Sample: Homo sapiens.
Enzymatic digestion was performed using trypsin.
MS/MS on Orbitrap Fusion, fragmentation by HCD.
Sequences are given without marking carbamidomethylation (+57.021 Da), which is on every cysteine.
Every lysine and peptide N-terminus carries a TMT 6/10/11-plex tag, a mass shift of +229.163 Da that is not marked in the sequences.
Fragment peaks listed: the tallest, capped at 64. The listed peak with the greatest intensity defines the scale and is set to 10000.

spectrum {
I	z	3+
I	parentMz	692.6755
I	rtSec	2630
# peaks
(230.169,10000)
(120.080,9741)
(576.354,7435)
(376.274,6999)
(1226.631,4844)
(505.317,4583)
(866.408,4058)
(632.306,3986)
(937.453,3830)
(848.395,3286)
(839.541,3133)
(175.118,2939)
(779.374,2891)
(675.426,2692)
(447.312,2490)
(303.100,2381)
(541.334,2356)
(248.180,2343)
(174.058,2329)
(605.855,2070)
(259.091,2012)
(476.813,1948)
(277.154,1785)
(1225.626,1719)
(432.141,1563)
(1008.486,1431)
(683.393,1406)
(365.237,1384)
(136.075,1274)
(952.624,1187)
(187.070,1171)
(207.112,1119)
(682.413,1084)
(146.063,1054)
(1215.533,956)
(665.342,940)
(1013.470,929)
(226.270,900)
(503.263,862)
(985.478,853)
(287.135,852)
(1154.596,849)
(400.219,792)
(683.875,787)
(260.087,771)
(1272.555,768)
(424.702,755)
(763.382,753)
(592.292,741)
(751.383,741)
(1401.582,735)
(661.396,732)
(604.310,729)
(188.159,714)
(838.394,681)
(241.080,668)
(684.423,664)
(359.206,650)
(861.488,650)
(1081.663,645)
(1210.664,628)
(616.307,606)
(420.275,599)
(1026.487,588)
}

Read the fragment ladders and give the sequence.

Taking the precursor at m/z 692.6755 with its charge of 3+, we get a neutral mass of 2075.005 Da.

y ladder as read from the C-terminus, with water plus a proton (19.018) as the base:
y1 376.274: +357.256 = K(+229.16)
y2 505.317: +129.043 = E
y3 576.354: +71.037 = A
y4 675.426: +99.072 = V
y(n) 861.488: +186.062 = a gap that may be W, or A + D, or E + G (this step gives no order)
MH+ minus the last y ion: 1214.52 = an unread stretch

b ions read from the N-terminal end; the starting point is a proton (1.007):
b1 359.206: +358.199 = E with the terminal +229.16
b3 503.263: +144.057 = a gap that may be G + S (this step gives no order)
b4 632.306: +129.043 = E
b5 779.374: +147.068 = F
b6 866.408: +87.034 = S
b7 1013.470: +147.062 = F
b9 1215.533: +202.063 = a gap that may be A + M, or D + S (this step gives no order)
b10 1272.555: +57.022 = G
b11 1401.582: +129.027 = E

That gives E<gap 144.057>EFSF<gap 202.063>GEVAEK; these steps do not settle the rest.

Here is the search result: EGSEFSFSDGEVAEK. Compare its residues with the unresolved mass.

GS accounts for the 144.057 gap (calc. 144.053).
SD accounts for the 202.063 gap (calc. 202.059).
Peptide mass: 2075.010 Da (calculated).

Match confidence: 99%
Fragment matches:
120.080	Imm-F
187.070	int GE
230.169	intact tag
260.087	int SDG
359.206	b1
376.274	y1
503.263	b3
505.317	y2
576.354	y3
604.310	a4
632.306	b4
675.426	y4
751.383	a5
779.374	b5
848.395	b6-H2O
861.488	y6
866.408	b6
985.478	a7
1013.470	b7
1215.533	b9
1272.555	b10
1401.582	b11